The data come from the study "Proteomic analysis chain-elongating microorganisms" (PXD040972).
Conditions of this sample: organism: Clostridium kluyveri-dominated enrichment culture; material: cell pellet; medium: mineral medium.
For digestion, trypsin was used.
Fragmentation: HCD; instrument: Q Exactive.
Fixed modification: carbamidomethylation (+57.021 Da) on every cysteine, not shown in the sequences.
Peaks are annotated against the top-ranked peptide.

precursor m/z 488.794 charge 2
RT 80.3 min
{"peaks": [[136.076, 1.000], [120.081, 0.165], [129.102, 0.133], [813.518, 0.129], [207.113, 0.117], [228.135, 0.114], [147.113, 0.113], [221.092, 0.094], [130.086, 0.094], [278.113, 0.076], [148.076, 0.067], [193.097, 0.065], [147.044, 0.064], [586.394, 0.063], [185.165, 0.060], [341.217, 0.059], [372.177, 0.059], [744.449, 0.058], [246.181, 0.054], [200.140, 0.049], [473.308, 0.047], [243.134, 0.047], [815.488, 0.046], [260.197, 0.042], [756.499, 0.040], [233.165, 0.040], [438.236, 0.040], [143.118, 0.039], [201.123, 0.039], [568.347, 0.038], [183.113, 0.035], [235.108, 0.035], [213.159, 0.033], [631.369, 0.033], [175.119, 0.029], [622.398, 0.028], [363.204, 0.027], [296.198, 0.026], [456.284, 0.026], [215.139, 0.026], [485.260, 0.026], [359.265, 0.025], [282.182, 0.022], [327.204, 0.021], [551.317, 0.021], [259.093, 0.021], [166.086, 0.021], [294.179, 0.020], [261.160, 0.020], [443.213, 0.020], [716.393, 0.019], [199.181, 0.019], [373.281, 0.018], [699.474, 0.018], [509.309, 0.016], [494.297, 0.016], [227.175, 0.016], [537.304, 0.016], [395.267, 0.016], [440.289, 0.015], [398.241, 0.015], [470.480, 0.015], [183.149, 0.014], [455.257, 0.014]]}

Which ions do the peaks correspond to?
147.113 (y1 +K); 246.181 (y2 +V); 359.265 (y3 +L); 473.308 (y4 +N); 586.394 (y5 +L); 699.474 (y6 +L); 756.499 (y7 +G); 813.518 (y8 +G); 221.092 (b2 +YG); 278.113 (b3 +G); 129.102 (y1-H2O); 130.086 (y1-NH3); 456.284 (y4-NH3); 193.097 (a2); 185.165 (int. LV-CO); 199.181 (int. LL-CO); 200.140 (int. LN-CO); 213.159 (int. LV); 227.175 (int. LL); 228.135 (int. LN); 327.204 (int. NLV); 341.217 (int. LLN); 398.241 (int. GLLN); 440.289 (int. LNLV); 136.076 (imm. Y)

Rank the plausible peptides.
YGGLLNLVK
Est. probability: 0.99

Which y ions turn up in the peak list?
y1, y2, y3, y4, y5, y6, y7 and y8.

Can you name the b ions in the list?
b2 and b3.